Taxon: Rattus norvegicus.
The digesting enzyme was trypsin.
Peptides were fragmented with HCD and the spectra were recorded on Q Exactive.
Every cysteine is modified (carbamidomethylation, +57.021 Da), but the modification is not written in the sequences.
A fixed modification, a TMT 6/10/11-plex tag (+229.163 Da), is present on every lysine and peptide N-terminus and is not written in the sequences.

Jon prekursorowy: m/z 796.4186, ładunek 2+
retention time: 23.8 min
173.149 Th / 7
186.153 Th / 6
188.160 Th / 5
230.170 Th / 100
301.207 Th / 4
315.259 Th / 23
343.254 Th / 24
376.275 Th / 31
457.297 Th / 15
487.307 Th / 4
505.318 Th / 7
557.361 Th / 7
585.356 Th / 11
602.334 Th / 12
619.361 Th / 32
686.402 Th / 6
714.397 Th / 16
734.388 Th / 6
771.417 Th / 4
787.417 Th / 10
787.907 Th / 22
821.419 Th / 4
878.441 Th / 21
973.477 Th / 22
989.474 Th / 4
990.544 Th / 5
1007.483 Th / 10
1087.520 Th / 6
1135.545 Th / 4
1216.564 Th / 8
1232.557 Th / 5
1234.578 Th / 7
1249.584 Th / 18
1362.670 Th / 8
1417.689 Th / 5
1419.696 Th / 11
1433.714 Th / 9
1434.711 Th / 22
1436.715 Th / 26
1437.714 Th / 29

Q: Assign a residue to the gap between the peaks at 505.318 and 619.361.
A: The distance between the peaks is 114.043, which fits the residue mass of asparagine (N), 114.043.

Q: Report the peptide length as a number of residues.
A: A total of 10 residues.

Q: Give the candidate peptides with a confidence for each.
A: INQEGSDNEK - 99%

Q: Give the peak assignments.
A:
- 376.275: y1
- 505.318: y2
- 619.361: y3
- 734.388: y4
- 821.419: y5
- 878.441: y6
- 1007.483: y7
- 1135.545: y8
- 1249.584: y9
- 343.254: b1
- 457.297: b2
- 585.356: b3
- 714.397: b4
- 771.417: b5
- 973.477: b7
- 1087.520: b8
- 1216.564: b9
- 487.307: y2-H2O
- 602.334: y3-NH3
- 989.474: y7-H2O
- 1232.557: y9-NH3
- 315.259: a1
- 557.361: a3
- 686.402: a4
- 787.417: precursor-H2O++
- 787.907: precursor-NH3++
- 230.170: cleaved tag

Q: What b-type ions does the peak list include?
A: b1, b2, b3, b4, b5, b7, b8 and b9.

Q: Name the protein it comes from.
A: Protein Hook homolog 3 (Hook3, A0A8I5ZWS4), residues 479 to 488 (shared; other genes: 1).

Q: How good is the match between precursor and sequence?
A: The calculated m/z is 796.4200, so the error is -1.8 ppm.